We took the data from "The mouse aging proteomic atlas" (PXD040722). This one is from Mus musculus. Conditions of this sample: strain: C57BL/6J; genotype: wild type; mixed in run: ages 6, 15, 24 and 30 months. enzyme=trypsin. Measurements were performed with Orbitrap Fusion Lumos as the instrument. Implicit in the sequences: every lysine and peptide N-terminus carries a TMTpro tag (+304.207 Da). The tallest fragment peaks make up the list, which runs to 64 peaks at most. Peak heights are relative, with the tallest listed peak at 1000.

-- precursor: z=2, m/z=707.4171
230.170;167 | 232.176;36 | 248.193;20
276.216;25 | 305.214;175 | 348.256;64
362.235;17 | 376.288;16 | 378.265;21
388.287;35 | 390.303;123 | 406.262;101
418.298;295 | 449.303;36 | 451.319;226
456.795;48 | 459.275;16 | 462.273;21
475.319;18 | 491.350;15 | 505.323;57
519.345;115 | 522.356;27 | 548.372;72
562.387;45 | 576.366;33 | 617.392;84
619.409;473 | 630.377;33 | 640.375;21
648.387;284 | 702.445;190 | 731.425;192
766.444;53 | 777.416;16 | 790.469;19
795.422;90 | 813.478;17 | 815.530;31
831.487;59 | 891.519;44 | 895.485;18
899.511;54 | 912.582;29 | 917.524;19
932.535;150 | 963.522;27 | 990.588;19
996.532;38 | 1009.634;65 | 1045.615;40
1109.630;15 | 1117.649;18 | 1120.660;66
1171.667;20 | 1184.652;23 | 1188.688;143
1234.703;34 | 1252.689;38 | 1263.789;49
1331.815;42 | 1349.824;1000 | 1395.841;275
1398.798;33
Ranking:
1) LTEM(+15.99)PAK (confidence 0.99)
Theoretical neutral mass: 1412.8194 Da | Precursor error: +0.2 ppm | Intensity explained: 47% | Protein match: Kelch-like protein 31 (Klhl31, Q8BWA5) | Location: 348-354 | Residues the ladder does not order: none
Fragment matches:
230.170;167 [none] | 232.176;36 [none] | 248.193;20 [none]
276.216;25 [none] | 305.214;175 [tag ion] | 348.256;64 [none]
362.235;17 [none] | 376.288;16 [none] | 378.265;21 [none]
388.287;35 [none] | 390.303;123 [a1] | 406.262;101 [none]
418.298;295 [b1] | 449.303;36 [none] | 451.319;226 [y1]
456.795;48 [none] | 459.275;16 [none] | 462.273;21 [none]
475.319;18 [none] | 491.350;15 [a2] | 505.323;57 [none]
519.345;115 [b2] | 522.356;27 [y2] | 548.372;72 [none]
562.387;45 [none] | 576.366;33 [none] | 617.392;84 [none]
619.409;473 [y3] | 630.377;33 [b3-H2O] | 640.375;21 [none]
648.387;284 [b3] | 702.445;190 [y4-CH4SO] | 731.425;192 [b4-CH4SO]
766.444;53 [y4] | 777.416;16 [b4-H2O] | 790.469;19 [none]
795.422;90 [b4] | 813.478;17 [none] | 815.530;31 [none]
831.487;59 [y5-CH4SO] | 891.519;44 [none] | 895.485;18 [y5]
899.511;54 [b6-CH4SO] | 912.582;29 [none] | 917.524;19 [none]
932.535;150 [y6-CH4SO] | 963.522;27 [none] | 990.588;19 [none]
996.532;38 [y6] | 1009.634;65 [none] | 1045.615;40 [none]
1109.630;15 [none] | 1117.649;18 [none] | 1120.660;66 [none]
1171.667;20 [none] | 1184.652;23 [none] | 1188.688;143 [none]
1234.703;34 [none] | 1252.689;38 [none] | 1263.789;49 [none]
1331.815;42 [none] | 1349.824;1000 [none] | 1395.841;275 [none]
1398.798;33 [none]